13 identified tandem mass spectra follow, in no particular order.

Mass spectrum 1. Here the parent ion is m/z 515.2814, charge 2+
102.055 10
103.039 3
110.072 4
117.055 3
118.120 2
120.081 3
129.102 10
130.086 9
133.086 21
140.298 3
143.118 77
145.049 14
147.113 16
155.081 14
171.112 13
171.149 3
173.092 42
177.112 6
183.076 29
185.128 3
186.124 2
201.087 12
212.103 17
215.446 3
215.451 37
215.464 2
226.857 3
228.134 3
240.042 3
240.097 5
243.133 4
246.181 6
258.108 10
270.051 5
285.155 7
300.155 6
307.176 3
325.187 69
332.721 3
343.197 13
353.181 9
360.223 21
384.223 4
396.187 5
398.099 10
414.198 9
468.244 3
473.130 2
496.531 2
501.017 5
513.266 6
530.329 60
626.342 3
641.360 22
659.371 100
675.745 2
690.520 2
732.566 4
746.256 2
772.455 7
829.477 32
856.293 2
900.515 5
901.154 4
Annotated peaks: [(147.113, "y1 +K"), (246.181, "y2 +V"), (360.223, "y3 +N"), (530.329, "y5 +GI"), (659.371, "y6 +E"), (772.455, "y7 +I"), (829.477, "y8 +G"), (900.515, "y9 +A"), (201.087, "b2 +EA"), (258.108, "b3 +G"), (129.102, "y1-H2O"), (130.086, "y1-NH3"), (343.197, "y3-NH3"), (641.360, "y6-H2O"), (183.076, "b2-H2O"), (240.097, "b3-H2O"), (353.181, "b4-H2O"), (102.055, "a1"), (173.092, "a2"), (143.118, "internal GI-CO"), (171.112, "internal GI"), (228.134, "internal IN"), (243.133, "internal IE"), (285.155, "internal GIN"), (300.155, "internal GIE"), (384.223, "internal GINV"), (414.198, "internal EGIN")]
Match: EAGIEGINVK, probability 99%

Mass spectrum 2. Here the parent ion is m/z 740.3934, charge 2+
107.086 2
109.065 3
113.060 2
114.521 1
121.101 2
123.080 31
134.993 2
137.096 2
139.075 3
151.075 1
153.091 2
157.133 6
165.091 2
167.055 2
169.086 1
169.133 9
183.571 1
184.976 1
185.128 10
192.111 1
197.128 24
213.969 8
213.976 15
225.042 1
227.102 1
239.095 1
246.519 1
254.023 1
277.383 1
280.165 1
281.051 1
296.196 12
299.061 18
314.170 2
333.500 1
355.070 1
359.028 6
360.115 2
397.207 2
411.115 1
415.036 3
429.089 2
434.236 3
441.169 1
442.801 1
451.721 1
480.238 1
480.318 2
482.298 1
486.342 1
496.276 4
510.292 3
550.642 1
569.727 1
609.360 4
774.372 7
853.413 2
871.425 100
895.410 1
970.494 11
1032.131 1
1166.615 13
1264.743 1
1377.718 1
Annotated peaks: [(434.236, "y4"), (774.372, "y7 +PQD"), (871.425, "y8 +P"), (970.494, "y9 +V"), (1166.615, "y11 +PV"), (185.128, "b2 +IA"), (314.170, "b3 +E"), (510.292, "b5 +PV"), (609.360, "b6 +V"), (853.413, "y8-H2O"), (157.133, "a2"), (482.298, "a5"), (169.133, "internal PV-CO"), (197.128, "internal PV"), (227.102, "internal EP"), (296.196, "internal PVV"), (397.207, "internal AEPV")]
Match: IAEPVVPPQDTASR, probability 90%

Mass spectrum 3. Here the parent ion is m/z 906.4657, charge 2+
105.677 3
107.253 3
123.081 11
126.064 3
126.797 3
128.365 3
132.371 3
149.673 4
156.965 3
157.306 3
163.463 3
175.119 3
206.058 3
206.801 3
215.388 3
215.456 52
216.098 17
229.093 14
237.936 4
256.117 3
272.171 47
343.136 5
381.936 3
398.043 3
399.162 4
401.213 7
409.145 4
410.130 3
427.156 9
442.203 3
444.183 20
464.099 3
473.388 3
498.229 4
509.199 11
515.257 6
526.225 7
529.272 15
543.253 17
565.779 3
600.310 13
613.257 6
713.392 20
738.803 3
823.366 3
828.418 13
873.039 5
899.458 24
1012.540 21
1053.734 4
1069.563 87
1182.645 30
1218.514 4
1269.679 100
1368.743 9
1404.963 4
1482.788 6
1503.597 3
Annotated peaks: [(175.119, "y1 +R"), (272.171, "y2 +P"), (401.213, "y3 +E"), (529.272, "y5 +GA"), (600.310, "y6 +A"), (713.392, "y7 +L"), (828.418, "y8 +D"), (899.458, "y9 +A"), (1012.540, "y10 +L"), (1069.563, "y11 +G"), (1182.645, "y12 +L"), (1269.679, "y13 +S"), (1368.743, "y14 +V"), (1482.788, "y15 +N"), (216.098, "b2 +TN"), (444.183, "b4 +NN"), (543.253, "b5 +V"), (427.156, "b4-NH3"), (526.225, "b5-NH3"), (613.257, "b6-NH3"), (515.257, "a5"), (229.093, "internal NN"), (343.136, "internal NNN"), (442.203, "internal NNNV")]
Match: TNNNVSLGLADLAGAEPR, probability 99%

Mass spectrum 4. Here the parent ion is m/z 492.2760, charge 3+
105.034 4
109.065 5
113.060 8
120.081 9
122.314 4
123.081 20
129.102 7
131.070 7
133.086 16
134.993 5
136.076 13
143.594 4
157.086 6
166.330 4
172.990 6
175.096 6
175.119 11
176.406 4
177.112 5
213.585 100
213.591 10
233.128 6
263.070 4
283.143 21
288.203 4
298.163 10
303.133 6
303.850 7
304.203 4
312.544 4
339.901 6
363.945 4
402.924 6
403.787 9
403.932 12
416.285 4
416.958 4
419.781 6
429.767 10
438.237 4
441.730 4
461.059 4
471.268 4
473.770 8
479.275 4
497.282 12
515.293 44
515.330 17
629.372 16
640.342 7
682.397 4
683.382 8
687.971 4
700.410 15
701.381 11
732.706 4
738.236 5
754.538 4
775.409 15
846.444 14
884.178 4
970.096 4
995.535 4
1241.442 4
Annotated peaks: [(175.119, "y1 +R"), (288.203, "y2 +L"), (515.330, "y5 +GGL"), (629.372, "y6 +N"), (700.410, "y7 +A"), (515.293, "b5"), (775.409, "b7 +PY"), (846.444, "b8 +A"), (683.382, "y7-NH3"), (497.282, "b5-H2O"), (298.163, "b6-NH3^2"), (136.076, "imm(Y)")]
Match: RLGSTPYANGGLLR, probability 90%

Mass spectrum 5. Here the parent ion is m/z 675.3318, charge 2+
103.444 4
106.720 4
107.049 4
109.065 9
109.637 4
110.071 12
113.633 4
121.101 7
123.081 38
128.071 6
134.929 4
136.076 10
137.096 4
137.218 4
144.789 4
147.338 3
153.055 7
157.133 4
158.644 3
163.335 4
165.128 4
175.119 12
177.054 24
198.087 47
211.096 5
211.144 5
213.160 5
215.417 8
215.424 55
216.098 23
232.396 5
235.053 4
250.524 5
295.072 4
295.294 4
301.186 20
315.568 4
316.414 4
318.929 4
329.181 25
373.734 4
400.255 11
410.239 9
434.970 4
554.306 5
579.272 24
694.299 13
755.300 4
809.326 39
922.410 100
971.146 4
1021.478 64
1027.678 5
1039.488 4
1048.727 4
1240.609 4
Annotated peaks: [(175.119, "y1 +R"), (579.272, "y5"), (694.299, "y6 +D"), (809.326, "y7 +D"), (922.410, "y8 +I"), (1021.478, "y9 +V"), (216.098, "b3 +GSA"), (329.181, "b4 +L"), (198.087, "b3-H2O"), (410.239, "b5-H2O"), (301.186, "a4"), (213.160, "internal LV")]
Match: GSALVIDDSSTER, probability 99%

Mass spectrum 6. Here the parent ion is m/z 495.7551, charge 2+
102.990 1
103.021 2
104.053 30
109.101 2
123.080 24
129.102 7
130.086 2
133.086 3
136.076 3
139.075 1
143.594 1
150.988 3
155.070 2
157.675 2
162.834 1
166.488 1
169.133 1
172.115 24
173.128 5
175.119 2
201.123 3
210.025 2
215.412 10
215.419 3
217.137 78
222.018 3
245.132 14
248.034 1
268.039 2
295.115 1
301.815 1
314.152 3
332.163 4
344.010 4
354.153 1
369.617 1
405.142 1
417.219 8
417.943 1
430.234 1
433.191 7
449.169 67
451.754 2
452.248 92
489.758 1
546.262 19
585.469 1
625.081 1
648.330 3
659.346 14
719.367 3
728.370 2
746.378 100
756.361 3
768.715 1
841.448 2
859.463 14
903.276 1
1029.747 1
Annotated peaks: [(175.119, "y1 +R"), (417.219, "y3 +NQ"), (546.262, "y4 +E"), (659.346, "y5 +L"), (746.378, "y6 +S"), (859.463, "y7 +L"), (430.234, "y7^2"), (245.132, "b2 +ML"), (332.163, "b3 +S"), (728.370, "y6-H2O"), (841.448, "y7-H2O"), (314.152, "b3-H2O"), (217.137, "a2"), (173.128, "internal LS-CO"), (201.123, "internal LS"), (104.053, "imm(M)")]
Match: MLSLENQR, probability 99%

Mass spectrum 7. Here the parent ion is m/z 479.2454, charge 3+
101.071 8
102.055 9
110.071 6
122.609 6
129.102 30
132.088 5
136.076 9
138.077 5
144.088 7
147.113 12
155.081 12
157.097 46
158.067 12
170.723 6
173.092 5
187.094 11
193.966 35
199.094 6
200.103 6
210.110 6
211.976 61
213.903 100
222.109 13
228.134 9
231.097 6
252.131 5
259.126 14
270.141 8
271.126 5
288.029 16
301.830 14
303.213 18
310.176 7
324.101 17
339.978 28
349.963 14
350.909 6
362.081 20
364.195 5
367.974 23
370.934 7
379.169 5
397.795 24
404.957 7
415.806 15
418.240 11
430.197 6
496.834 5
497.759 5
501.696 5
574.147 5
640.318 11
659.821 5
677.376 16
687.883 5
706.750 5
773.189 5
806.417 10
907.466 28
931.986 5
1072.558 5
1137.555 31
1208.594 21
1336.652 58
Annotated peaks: [(147.113, "y1 +K"), (303.213, "y2 +R"), (418.240, "y3 +D"), (677.376, "y5 +MK"), (806.417, "y6 +E"), (907.466, "y7 +T"), (1137.555, "y9 +TE"), (1208.594, "y10 +A"), (640.318, "y11^2 +A"), (1336.652, "y12 +G"), (157.097, "b2 +VG"), (228.134, "b3 +A"), (659.821, "y12-H2O^2"), (129.102, "a2"), (200.103, "internal GAA"), (102.055, "imm(E)")]
Match: VGAATETEMKDRK, probability 99%

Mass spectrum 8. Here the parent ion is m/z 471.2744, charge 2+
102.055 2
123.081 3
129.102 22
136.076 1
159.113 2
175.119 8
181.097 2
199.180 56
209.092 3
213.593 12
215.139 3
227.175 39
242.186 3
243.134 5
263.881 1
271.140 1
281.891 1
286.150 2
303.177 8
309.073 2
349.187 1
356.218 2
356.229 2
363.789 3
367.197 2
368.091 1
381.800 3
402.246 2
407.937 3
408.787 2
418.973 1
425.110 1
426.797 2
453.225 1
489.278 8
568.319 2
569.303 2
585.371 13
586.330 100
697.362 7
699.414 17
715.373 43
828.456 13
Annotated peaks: [(175.119, "y1 +R"), (303.177, "y2 +Q"), (402.246, "y3 +V"), (489.278, "y4 +S"), (586.330, "y5 +P"), (715.373, "y6 +E"), (828.456, "y7 +L"), (227.175, "b2 +IL"), (356.218, "b3 +E"), (286.150, "y2-NH3"), (568.319, "y5-H2O"), (569.303, "y5-NH3"), (697.362, "y6-H2O"), (349.187, "y6-H2O^2"), (199.180, "a2"), (215.139, "internal LE-CO"), (243.134, "internal LE"), (102.055, "imm(E)")]
Match: ILEPSVQR, probability 99%

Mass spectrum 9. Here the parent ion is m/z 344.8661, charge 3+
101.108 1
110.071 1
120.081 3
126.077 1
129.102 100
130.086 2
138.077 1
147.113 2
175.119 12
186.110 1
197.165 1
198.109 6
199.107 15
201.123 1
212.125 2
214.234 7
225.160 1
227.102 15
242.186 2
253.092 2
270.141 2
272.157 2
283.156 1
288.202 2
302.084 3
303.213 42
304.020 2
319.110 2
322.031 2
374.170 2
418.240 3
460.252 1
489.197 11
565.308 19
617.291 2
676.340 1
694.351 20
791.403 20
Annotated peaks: [(175.119, "y1 +R"), (303.213, "y2 +K"), (418.240, "y3 +D"), (565.308, "y4 +F"), (283.156, "y4^2"), (694.351, "y5 +E"), (791.403, "y6 +P"), (460.252, "y7^2 +K"), (242.186, "b2 +LK"), (676.340, "y5-H2O"), (225.160, "b2-NH3"), (199.107, "internal PE-CO"), (227.102, "internal PE"), (374.170, "internal PEF"), (489.197, "internal PEFD"), (617.291, "internal PEFDK"), (101.108, "imm(K)"), (120.081, "imm(F)")]
Match: LKPEFDKR, probability 99%

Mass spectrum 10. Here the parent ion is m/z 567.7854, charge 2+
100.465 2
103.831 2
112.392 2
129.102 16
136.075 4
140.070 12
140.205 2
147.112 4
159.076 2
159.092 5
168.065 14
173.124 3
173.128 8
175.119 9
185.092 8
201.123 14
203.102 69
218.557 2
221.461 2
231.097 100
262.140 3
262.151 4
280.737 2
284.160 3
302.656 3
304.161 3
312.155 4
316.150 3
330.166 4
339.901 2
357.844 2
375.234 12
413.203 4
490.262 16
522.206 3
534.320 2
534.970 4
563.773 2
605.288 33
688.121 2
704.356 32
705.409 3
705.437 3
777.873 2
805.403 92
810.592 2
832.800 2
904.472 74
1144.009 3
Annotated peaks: [(175.119, "y1 +R"), (262.151, "y2 +S"), (375.234, "y3 +I"), (490.262, "y4 +D"), (605.288, "y5 +D"), (704.356, "y6 +V"), (805.403, "y7 +T"), (904.472, "y8 +V"), (231.097, "b2 +TE"), (330.166, "b3 +V"), (312.155, "b3-H2O"), (413.203, "b4-H2O"), (203.102, "a2"), (173.128, "internal VT-CO"), (201.123, "internal VT"), (316.150, "internal TVD")]
Match: TEVTVDDISR, probability 99%

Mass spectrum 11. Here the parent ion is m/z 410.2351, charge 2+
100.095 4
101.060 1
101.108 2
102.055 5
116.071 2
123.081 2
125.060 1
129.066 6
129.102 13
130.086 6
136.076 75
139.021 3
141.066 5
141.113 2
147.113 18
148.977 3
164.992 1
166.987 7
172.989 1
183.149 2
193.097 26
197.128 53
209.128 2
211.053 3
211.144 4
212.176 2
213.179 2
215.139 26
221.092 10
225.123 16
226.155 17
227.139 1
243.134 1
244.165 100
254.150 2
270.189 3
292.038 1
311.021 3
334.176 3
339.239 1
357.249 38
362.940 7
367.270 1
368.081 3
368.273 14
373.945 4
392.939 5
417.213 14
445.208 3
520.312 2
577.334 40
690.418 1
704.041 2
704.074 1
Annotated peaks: [(147.113, "y1 +K"), (244.165, "y2 +P"), (357.249, "y3 +L"), (520.312, "y4 +Y"), (577.334, "y5 +G"), (690.418, "y6 +L"), (243.134, "b2 +EL"), (129.102, "y1-H2O"), (130.086, "y1-NH3"), (226.155, "y2-H2O"), (227.139, "y2-NH3"), (339.239, "y3-H2O"), (225.123, "b2-H2O"), (445.208, "b4-H2O"), (102.055, "a1"), (215.139, "a2"), (183.149, "internal LP-CO"), (193.097, "internal GY-CO"), (211.144, "internal LP"), (221.092, "internal GY"), (334.176, "internal LGY"), (101.108, "imm(K)"), (136.076, "imm(Y)")]
Match: ELGYLPK, probability 99%

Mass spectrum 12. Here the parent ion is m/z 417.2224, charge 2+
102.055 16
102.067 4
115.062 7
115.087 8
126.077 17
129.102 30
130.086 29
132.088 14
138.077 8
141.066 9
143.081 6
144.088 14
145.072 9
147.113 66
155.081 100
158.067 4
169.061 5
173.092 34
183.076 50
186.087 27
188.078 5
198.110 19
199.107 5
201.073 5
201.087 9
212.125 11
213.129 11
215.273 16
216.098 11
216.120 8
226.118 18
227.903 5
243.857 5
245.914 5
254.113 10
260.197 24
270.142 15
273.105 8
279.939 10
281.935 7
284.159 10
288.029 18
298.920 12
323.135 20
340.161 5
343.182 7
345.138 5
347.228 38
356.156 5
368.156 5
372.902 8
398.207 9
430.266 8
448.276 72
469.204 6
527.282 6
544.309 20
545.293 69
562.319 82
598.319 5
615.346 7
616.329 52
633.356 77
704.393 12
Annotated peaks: [(147.113, "y1 +K"), (260.197, "y2 +L"), (347.228, "y3 +S"), (448.276, "y4 +T"), (562.319, "y5 +N"), (633.356, "y6 +A"), (704.393, "y7 +A"), (201.087, "b2 +EA"), (129.102, "y1-H2O"), (130.086, "y1-NH3"), (430.266, "y4-H2O"), (544.309, "y5-H2O"), (545.293, "y5-NH3"), (615.346, "y6-H2O"), (616.329, "y6-NH3"), (183.076, "b2-H2O"), (254.113, "b3-H2O"), (368.156, "b4-H2O"), (469.204, "b5-H2O"), (102.055, "a1"), (173.092, "a2"), (115.087, "internal AA-CO"), (143.081, "internal AA"), (186.087, "internal AN"), (216.098, "internal NT")]
Match: EAANTSLK, probability 99%

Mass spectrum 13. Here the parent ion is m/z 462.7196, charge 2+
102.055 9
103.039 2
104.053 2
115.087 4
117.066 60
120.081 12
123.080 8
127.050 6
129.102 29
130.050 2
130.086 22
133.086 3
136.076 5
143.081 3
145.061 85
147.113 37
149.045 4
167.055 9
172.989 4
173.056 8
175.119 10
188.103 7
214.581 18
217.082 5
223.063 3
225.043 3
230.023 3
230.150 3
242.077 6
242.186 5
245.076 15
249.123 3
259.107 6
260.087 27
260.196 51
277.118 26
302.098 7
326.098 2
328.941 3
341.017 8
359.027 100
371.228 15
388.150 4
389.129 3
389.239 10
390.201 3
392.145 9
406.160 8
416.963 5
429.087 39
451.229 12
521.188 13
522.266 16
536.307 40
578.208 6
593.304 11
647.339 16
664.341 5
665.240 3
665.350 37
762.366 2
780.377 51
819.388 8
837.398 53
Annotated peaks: [(147.113, "y1 +K"), (260.196, "y2 +I"), (389.239, "y3 +E"), (536.307, "y4 +F"), (665.350, "y5 +E"), (780.377, "y6 +D"), (837.398, "y7 +G"), (145.061, "b2 +SG"), (260.087, "b3 +D"), (389.129, "b4 +E"), (665.240, "b6 +FE"), (129.102, "y1-H2O"), (130.086, "y1-NH3"), (242.186, "y2-H2O"), (371.228, "y3-H2O"), (647.339, "y5-H2O"), (762.366, "y6-H2O"), (819.388, "y7-H2O"), (127.050, "b2-H2O"), (242.077, "b3-H2O"), (117.066, "a2"), (173.056, "internal GD"), (217.082, "internal DE-CO"), (245.076, "internal DE"), (249.123, "internal EF-CO"), (259.107, "internal EF-H2O"), (277.118, "internal EF"), (302.098, "internal GDE"), (388.150, "internal EFE-H2O"), (390.201, "internal FEI"), (392.145, "internal DEF"), (406.160, "internal EFE"), (521.188, "internal DEFE"), (102.055, "imm(E)"), (120.081, "imm(F)")]
Match: SGDEFEIK, probability 99%

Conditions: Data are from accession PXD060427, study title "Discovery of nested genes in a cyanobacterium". The sample analysed here came from Synechocystis sp. PCC 6803. Digestion of the proteins employed trypsin. MS used: Q Exactive HF. Multiply charged fragments may be listed at their singly charged m/z, since the data were charge-deconvoluted.